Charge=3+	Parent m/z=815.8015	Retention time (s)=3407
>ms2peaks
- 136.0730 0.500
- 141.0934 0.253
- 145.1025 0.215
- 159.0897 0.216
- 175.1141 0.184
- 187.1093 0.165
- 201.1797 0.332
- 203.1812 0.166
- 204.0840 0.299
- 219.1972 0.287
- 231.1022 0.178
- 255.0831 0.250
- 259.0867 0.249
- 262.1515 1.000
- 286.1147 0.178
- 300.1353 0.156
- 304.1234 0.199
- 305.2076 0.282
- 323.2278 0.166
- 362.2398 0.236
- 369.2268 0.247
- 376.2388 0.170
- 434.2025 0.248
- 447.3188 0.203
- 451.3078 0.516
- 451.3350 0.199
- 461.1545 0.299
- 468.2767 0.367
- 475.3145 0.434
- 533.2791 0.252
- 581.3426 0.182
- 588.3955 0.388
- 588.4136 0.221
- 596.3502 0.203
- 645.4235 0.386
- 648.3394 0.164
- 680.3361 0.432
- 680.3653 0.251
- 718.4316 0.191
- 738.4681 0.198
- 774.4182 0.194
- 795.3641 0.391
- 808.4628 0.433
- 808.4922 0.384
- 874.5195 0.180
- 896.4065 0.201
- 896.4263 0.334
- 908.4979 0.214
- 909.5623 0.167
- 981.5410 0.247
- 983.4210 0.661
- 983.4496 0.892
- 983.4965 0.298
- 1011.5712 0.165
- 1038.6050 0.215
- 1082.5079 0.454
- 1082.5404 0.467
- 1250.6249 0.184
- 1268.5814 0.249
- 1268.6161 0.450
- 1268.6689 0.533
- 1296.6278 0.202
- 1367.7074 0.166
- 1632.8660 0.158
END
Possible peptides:
1. [iTRAQ8plex]-ATLQFDVELLSWTSVK[iTRAQ8plex] | tentative, 60%
Labelled peaks: 738.4681: y4; 1011.5712: y6; 718.4316: b4; 159.0897: immonium W

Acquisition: The biological material was derived from Arachis hypogaea. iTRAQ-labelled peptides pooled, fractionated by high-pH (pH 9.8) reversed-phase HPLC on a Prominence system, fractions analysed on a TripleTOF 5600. Conditions of this sample: run type: fraction series; material: shell; extract: high-pH reversed-phase peptide fraction; itraq channels: mixed treatment conditions. Digestion: trypsin. The data come from TripleTOF 5600.